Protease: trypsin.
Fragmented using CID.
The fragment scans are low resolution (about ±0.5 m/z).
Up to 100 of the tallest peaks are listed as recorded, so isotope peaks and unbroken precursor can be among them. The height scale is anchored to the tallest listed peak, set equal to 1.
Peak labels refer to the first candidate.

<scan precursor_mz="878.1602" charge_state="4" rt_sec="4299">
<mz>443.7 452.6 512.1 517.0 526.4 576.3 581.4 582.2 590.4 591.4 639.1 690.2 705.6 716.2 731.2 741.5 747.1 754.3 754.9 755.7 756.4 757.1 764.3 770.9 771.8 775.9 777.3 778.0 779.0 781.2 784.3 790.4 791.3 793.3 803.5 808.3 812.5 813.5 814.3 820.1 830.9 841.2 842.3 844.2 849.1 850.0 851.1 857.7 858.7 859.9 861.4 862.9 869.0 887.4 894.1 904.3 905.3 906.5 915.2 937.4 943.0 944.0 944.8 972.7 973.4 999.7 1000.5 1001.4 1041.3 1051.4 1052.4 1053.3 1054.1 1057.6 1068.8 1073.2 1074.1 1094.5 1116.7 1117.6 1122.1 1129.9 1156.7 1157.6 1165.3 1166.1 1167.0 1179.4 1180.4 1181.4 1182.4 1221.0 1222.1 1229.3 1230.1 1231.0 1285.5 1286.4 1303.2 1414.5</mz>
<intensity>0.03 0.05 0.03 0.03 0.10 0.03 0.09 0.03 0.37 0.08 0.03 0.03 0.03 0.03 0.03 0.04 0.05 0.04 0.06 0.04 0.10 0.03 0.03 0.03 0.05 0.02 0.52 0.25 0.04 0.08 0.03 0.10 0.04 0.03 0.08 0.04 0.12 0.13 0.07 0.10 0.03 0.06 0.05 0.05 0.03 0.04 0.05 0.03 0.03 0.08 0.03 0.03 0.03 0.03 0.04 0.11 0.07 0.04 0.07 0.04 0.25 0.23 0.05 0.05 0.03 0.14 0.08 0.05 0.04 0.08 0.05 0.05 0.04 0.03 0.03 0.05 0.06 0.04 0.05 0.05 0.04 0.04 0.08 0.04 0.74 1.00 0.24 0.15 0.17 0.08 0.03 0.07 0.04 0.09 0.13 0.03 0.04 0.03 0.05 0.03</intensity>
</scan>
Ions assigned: y6 756.4 | y18++ 999.7 | y21++ +PSF 1165.3 | y22++ +Q 1230.1 | y22+++ 820.1 | b5 690.2 | b7 +TL 904.3 | b8 +F 1051.4 | b8++ 526.4 | b9 +Q 1179.4 | b9++ 590.4 | b13++ 812.5 | y21-H2O++ 1156.7 | y21+++ or y14++ 777.3 | b7 13C 905.3 | b8 13C 1052.4
Peptide: FRC(+57.02)PETLFQPSFIGM(+15.99)ESAGIHETTYN(+0.98)SIMK selected as M+1, 0.45
Neutral mass: 3508.612 Da (M+1 peak)